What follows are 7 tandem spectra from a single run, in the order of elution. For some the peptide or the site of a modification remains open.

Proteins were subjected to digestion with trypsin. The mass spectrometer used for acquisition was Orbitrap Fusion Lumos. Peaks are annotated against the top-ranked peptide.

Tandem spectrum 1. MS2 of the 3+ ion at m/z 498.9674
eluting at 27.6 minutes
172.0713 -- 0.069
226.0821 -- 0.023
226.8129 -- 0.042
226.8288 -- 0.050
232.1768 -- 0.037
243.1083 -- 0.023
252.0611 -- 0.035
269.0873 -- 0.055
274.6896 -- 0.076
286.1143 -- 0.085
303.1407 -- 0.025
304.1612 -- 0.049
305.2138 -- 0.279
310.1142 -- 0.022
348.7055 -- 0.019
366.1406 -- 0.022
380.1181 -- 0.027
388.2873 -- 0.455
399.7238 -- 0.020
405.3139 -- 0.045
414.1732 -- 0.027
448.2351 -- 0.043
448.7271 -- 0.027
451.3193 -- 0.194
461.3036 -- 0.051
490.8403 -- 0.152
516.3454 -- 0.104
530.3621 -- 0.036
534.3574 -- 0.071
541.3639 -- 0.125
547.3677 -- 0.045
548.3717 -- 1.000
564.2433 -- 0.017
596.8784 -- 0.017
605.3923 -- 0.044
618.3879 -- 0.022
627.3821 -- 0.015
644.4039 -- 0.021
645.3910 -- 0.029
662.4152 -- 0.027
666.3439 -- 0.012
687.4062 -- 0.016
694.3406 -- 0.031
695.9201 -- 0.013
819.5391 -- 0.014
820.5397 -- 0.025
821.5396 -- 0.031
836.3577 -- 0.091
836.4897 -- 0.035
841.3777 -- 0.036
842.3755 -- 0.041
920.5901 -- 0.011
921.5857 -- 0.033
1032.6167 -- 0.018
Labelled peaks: [(172.07, "b2"), (243.11, "int NQ"), (269.09, "b3-NH3"), (274.69, "y2++"), (286.11, "b3"), (305.21, "intact tag"), (414.17, "b4"), (451.32, "y1"), (490.84, "y3++"), (516.35, "int TK(tmtpro)-H2O"), (530.36, "y2-H2O"), (534.36, "int TK(tmtpro)"), (541.36, "y4++"), (548.37, "y2"), (596.88, "y5-NH3++"), (605.39, "y5++"), (662.42, "y6++")]
Putative IDs:
- NGNQTK(tmtpro)PK(tmtpro) | 99%
Chemical formula: C52[13C]14H113N15[15N]4O19

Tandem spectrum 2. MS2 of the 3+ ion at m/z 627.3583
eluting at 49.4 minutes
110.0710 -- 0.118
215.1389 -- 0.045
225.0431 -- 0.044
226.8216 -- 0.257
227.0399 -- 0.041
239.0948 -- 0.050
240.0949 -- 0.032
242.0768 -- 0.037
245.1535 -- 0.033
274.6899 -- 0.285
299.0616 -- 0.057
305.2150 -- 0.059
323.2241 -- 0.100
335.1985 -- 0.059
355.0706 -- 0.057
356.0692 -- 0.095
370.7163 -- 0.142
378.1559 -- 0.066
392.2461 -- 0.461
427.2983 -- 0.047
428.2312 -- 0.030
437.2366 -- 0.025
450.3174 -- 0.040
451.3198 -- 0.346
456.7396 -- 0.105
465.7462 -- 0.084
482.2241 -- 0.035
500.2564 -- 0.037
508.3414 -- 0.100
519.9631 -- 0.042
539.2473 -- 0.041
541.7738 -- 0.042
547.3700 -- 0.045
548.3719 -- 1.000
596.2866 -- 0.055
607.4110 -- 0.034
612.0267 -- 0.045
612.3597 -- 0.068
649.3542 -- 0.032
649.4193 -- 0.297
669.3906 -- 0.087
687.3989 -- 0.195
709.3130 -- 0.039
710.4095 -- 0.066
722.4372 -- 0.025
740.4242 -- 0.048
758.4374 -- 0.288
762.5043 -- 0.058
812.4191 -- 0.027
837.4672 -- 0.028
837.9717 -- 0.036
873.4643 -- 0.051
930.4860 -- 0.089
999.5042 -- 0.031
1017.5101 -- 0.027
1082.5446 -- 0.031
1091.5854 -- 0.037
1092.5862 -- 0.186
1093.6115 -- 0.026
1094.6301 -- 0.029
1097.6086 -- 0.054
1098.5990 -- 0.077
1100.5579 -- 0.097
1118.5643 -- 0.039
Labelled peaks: [(215.14, "int TI"), (274.69, "y2++"), (305.22, "intact tag"), (392.25, "b1"), (451.32, "y1"), (482.22, "int PPTAN(deam)"), (539.25, "int PPTAN(deam)G"), (548.37, "y2"), (649.42, "y3"), (669.39, "b4-H2O"), (687.40, "b4"), (740.42, "b5-H2O"), (758.44, "b5"), (762.50, "y4"), (873.46, "b6"), (930.49, "b7"), (999.50, "b8-H2O"), (1017.51, "b8"), (1100.56, "b9-H2O"), (1118.56, "b9")]
Putative IDs:
- (tmtpro)-SPPTAN(deam)GSTITPK(tmtpro) | 99%
Chemical formula: C70[13C]14H140N16[15N]4O27 | Protein's organism: Bdellovibrio bacteriovorus

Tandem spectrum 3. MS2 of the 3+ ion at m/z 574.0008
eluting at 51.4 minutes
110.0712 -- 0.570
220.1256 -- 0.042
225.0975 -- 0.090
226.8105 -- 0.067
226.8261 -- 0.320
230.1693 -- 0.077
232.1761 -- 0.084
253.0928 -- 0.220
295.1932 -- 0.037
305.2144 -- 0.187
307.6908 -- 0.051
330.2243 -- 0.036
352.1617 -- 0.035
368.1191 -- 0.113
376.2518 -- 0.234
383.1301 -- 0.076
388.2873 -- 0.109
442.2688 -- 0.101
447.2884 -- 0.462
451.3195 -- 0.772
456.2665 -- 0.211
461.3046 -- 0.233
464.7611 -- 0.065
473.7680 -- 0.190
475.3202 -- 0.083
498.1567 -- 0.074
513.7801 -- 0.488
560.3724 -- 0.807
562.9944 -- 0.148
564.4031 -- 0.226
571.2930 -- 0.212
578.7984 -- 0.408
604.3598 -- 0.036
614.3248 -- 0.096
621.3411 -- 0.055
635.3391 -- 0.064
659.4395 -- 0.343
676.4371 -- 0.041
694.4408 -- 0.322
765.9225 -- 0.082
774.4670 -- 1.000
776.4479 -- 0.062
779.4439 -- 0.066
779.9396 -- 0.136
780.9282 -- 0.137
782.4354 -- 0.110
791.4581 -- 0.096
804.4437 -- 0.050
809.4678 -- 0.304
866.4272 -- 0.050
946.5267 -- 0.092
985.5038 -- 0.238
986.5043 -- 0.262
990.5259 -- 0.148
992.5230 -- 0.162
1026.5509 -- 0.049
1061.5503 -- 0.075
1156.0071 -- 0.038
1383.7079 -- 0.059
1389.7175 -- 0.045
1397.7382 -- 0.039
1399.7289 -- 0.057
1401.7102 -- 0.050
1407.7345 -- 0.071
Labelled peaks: nothing assigned
Putative IDs: no reliable match

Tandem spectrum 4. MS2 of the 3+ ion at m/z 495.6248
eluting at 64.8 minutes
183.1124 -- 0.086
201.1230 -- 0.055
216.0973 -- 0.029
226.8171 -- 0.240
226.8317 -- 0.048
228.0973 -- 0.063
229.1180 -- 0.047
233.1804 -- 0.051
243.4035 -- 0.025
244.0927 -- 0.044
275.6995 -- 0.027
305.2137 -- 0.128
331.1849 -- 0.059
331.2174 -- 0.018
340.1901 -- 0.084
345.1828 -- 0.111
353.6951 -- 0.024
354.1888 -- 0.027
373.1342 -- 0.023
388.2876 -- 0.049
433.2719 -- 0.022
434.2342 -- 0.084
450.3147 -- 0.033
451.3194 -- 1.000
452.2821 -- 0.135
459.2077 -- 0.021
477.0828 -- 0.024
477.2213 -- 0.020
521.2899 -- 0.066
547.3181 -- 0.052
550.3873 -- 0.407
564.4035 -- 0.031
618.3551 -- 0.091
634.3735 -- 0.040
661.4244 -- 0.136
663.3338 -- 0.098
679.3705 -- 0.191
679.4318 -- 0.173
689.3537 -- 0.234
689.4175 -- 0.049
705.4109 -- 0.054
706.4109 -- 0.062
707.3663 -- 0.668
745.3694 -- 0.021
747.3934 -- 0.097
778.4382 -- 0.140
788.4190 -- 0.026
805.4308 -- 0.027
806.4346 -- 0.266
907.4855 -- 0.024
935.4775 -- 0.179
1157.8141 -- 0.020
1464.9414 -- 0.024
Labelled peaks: [(183.11, "int TV-H2O"), (201.12, "int TV"), (229.12, "int VE"), (275.70, "y2++"), (305.21, "intact tag"), (451.32, "y1"), (452.28, "b1"), (550.39, "y2"), (661.42, "y3-H2O"), (679.37, "a4"), (679.43, "y3"), (689.35, "b4-H2O"), (707.37, "b4"), (778.44, "a5"), (788.42, "b5-H2O"), (806.43, "b5"), (907.49, "a6"), (935.48, "b6")]
Putative IDs:
- (tmtpro)-FD(-h2o)GTVEVK(tmtpro) | 45%
- (tmtpro)-FDGT(-h2o)VEVK(tmtpro) | 45%
The doubt is over which residue is modified.

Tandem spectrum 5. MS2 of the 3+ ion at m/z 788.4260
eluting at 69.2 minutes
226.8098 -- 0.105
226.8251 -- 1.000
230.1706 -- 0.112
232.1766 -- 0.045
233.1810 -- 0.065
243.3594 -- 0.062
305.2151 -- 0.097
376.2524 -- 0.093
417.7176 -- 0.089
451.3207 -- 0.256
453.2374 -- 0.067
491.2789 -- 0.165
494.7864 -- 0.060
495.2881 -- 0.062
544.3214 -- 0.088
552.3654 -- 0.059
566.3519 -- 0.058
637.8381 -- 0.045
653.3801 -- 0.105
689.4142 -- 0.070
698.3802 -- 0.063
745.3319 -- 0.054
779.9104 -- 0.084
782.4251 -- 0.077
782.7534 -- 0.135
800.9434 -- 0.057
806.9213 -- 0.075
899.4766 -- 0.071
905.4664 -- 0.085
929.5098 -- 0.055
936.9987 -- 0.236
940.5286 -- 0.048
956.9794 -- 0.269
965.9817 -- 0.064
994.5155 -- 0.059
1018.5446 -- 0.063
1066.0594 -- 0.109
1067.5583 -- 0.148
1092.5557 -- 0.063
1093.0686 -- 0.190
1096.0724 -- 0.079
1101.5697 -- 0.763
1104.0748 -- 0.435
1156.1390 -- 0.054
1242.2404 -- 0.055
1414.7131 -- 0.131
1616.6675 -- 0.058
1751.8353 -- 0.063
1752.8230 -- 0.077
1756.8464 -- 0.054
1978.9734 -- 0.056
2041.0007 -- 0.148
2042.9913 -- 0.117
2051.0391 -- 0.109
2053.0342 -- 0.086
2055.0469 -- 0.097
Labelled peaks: nothing assigned
Putative IDs: unknown

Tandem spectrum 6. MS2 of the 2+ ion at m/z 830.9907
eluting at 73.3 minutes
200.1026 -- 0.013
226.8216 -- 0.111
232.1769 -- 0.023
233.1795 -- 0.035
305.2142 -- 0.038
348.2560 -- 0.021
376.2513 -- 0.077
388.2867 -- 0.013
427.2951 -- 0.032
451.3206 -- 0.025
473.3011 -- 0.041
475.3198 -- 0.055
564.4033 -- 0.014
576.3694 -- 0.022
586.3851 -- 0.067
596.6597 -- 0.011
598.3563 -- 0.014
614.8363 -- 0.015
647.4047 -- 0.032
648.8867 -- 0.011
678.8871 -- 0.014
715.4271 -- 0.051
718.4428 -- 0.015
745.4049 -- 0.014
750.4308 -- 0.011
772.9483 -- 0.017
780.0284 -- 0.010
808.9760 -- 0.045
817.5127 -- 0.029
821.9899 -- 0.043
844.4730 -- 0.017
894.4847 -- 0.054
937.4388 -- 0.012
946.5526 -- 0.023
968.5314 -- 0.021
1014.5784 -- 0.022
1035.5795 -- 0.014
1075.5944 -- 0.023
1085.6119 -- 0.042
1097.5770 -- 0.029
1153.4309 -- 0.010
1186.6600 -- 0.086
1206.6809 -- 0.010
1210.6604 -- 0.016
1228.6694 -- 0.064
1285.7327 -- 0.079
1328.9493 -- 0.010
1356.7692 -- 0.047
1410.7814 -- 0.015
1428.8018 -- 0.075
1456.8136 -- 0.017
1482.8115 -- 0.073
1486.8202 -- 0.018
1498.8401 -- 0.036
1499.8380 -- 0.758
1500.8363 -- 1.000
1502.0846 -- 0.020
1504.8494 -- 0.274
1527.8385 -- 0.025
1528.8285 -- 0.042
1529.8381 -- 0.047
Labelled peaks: [(305.21, "intact tag"), (348.26, "a1"), (376.25, "b1"), (451.32, "y1"), (475.32, "b2"), (564.40, "y2"), (576.37, "b3"), (647.40, "b4"), (715.43, "y3"), (718.44, "b5"), (817.51, "b6"), (821.99, "parent-H2O++"), (844.47, "y4"), (946.55, "b7"), (1014.58, "y6"), (1085.61, "y7"), (1097.58, "b8"), (1186.66, "y8"), (1210.66, "b9"), (1285.73, "y9")]
Putative IDs:
- (tmtpro)-AVTAAVEELK(tmtpro) + a sodium ion in place of a proton (+21.982 Da) (site open) | 90%

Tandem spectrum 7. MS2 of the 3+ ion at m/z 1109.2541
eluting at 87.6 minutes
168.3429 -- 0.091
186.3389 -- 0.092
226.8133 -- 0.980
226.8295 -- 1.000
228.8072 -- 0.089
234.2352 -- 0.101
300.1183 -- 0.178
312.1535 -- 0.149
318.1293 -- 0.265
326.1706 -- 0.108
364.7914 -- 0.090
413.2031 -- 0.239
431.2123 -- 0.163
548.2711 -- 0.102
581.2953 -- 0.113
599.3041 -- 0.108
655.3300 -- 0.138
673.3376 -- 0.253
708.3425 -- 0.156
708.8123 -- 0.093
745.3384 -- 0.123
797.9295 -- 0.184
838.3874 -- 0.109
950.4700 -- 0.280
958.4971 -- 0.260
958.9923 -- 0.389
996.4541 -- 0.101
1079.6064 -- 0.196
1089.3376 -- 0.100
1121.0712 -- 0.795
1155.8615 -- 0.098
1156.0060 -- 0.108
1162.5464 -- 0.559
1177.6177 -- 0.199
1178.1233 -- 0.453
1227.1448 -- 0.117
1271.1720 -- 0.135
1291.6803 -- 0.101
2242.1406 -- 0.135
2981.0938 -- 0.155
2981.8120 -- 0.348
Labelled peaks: [(300.12, "b3-H2O"), (318.13, "b3"), (326.17, "int PLD"), (413.20, "b4-H2O"), (431.21, "b4"), (655.33, "b6-H2O"), (673.34, "b6"), (708.34, "y6"), (797.93, "y11++"), (950.47, "y8"), (958.50, "y14++"), (958.99, "y14++ M+1"), (1121.07, "y17++"), (1162.55, "y10"), (1177.62, "y18++"), (1178.12, "y18++ M+1"), (1227.14, "y19++")]
Putative IDs:
- TDTLLEISVLPLDSYAK(tmtpro)PDIEANYQGR | 90%
Chemical formula: C142[13C]7H238N34[15N]2O49